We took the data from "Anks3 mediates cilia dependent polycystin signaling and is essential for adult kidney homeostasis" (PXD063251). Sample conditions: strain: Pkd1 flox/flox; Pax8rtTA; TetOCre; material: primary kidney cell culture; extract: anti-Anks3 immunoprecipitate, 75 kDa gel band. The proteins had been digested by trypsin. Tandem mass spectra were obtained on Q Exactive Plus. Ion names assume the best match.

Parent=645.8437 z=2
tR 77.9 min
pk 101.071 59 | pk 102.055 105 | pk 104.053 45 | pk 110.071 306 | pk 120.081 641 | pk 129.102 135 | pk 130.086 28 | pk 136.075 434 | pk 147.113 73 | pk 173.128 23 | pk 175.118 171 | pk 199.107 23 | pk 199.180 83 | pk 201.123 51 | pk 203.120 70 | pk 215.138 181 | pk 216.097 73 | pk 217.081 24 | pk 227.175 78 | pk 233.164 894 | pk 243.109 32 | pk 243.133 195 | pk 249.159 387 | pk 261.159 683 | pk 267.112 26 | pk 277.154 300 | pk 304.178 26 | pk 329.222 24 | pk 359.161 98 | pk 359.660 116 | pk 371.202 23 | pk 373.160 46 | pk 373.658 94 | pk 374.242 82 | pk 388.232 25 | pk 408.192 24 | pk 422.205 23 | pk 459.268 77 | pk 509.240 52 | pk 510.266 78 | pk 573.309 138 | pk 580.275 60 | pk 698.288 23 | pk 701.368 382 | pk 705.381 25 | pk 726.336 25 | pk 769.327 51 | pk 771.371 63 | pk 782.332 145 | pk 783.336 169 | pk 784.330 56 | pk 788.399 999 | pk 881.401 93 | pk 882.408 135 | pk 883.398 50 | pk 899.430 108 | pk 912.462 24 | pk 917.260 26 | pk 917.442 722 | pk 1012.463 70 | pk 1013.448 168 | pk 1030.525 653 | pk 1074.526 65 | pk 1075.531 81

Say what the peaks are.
{"E immonium": 102.055, "F immonium": 120.081, "y1": 175.118, "LL-CO internal": 199.180, "LE-CO internal": 215.138, "SGA internal": 216.097, "ES internal": 217.081, "LL internal": 227.175, "a2": 233.164, "GAN internal": 243.109, "LE internal": 243.133, "b2": 261.159, "y3-NH3": 371.202, "b3": 374.242, "y3": 388.232, "y4": 459.268, "y5": 573.309, "y7": 701.368, "y8-NH3": 771.371, "y8": 788.399, "y9-H2O": 899.430, "y9": 917.442, "y10": 1030.525}

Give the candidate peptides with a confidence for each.
FLLESGANANVR, probability 99%

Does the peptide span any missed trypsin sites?
Missed cleavages: none.

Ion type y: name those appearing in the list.
y1, y3, y4, y5, y7, y8, y9 and y10.

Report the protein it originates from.
Ankyrin repeat and SAM domain-containing protein 3 (Anks3, Q9CZK6), residues 153 to 164.

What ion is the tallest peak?
The ion at m/z 788.399 is y8, corresponding to the last 8 residues (SGANANVR), charge 1+.